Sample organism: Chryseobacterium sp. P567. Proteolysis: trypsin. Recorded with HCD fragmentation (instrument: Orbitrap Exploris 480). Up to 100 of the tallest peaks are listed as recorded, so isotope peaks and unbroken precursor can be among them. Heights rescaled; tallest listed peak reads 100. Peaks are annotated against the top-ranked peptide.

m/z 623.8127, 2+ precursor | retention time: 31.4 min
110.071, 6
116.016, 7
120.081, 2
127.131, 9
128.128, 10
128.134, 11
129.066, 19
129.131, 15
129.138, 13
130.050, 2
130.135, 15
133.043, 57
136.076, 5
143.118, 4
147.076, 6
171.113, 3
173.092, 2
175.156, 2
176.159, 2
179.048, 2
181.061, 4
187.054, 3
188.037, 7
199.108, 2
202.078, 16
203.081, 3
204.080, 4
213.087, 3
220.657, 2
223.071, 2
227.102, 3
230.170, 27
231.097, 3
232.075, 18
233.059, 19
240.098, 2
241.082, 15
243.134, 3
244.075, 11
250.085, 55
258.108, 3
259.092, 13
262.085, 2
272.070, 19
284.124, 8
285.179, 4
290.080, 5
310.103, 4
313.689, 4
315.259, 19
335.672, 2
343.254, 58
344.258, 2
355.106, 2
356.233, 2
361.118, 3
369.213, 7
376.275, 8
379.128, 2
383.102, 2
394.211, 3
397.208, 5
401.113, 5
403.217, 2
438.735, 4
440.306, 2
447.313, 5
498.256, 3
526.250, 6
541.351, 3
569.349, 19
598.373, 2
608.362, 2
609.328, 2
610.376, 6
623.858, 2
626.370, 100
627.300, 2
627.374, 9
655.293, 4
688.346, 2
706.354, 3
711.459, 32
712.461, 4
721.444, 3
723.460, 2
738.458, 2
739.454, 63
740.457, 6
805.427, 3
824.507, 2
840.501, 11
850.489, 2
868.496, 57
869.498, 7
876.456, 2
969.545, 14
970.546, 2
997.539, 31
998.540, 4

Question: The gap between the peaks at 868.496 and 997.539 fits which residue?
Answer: Here the gap is 129.043, a match for glutamate (E) with its residue mass of 129.043.

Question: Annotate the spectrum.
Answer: reporter ion at 127.131, reporter ion at 128.128, reporter ion at 128.134, reporter ion at 129.131, reporter ion at 129.138, reporter ion at 130.135, immonium C(cam) at 133.043, int. GI-CO at 143.118, int. GI at 171.113, int. PE-CO at 199.108, int. PE at 227.102, intact tag at 230.170, int. EE-CO at 231.097, y2-H2O+ at 232.075, int. EE-H2O at 241.082, int. IE at 243.134, y2+ at 250.085, int. EE at 259.092, int. EC[Carbamidomethyl]-CO at 262.085, int. EC[Carbamidomethyl]-H2O at 272.070, int. PEG at 284.124, int. EC[Carbamidomethyl] at 290.080, a1+ at 315.259, b1+ at 343.254, b1+ M+1 at 344.258, y3-H2O+ at 361.118, y3+ at 379.128, int. PEGI at 397.208, b2+ at 440.306, int. PEGIE at 526.250, a3+ at 541.351, b3+ at 569.349, a4+ at 598.373, b4-H2O+ at 608.362, b4+ at 626.370, b4+ M+1 at 627.374, int. PEGIEE at 655.293, a5+ at 711.459, a5+ M+1 at 712.461, b5-H2O+ at 721.444, b5+ at 739.454, b5+ M+1 at 740.457, a6+ at 840.501, b6-H2O+ at 850.489, b6+ at 868.496, b6+ M+1 at 869.498, a7+ at 969.545, a7+ M+1 at 970.546, b7+ at 997.539, b7+ M+1 at 998.540

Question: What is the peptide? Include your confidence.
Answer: [TMT6plex]-LPEGIEEC[Carbamidomethyl]A
Confidence: 0.99

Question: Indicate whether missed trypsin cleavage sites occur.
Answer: There are none.